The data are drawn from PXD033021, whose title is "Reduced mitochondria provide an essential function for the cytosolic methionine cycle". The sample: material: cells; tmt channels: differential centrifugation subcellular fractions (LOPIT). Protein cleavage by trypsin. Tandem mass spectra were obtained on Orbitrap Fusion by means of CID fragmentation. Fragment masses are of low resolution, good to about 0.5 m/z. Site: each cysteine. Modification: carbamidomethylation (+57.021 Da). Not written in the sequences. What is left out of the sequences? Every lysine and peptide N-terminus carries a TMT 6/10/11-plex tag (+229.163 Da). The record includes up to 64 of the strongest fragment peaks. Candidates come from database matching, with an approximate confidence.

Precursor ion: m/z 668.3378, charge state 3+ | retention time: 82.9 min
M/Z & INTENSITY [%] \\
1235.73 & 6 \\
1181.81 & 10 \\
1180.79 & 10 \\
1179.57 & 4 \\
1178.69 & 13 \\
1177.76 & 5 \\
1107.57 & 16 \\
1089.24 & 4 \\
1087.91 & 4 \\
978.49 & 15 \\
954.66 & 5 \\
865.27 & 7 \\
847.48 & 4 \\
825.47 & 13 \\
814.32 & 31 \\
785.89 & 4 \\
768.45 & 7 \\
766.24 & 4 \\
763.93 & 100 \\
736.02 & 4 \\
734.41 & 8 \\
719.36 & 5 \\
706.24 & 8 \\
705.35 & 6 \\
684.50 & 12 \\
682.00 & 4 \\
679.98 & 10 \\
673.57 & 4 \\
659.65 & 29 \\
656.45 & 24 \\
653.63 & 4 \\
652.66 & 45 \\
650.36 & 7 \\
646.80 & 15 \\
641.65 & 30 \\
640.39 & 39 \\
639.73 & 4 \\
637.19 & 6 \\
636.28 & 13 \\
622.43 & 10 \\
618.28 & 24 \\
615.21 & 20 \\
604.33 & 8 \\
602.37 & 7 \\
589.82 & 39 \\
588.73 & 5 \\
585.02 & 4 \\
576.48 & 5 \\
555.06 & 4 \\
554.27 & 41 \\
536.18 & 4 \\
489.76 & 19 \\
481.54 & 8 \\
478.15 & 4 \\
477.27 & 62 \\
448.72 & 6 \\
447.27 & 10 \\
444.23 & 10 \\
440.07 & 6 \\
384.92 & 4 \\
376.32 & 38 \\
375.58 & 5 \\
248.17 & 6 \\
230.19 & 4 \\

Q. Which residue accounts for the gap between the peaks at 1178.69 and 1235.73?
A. It works out to 57.04, which fits glycine (G) (residue mass 57.02).

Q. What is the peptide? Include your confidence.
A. SCVECIEAGQYTK - 99%

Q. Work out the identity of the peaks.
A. 376.32 y1+; 384.92 y4++; 448.72 y6++; 477.27 b2+ or y2+; 489.76 b6++; 554.27 b7++; 589.82 b8++; 618.28 b9++; 622.43 y3-H2O+; 640.39 y3+; 705.35 b4+; 763.93 y11++ or b11++; 768.45 y4+; 814.32 b12++; 825.47 y5+; 847.48 b5-H2O+; 865.27 b5+; 978.49 b6+; 1107.57 b7+; 1178.69 b8+; 1179.57 b8+ 13C; 1235.73 b9+

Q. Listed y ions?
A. y1, y3, y4, y5 and y6.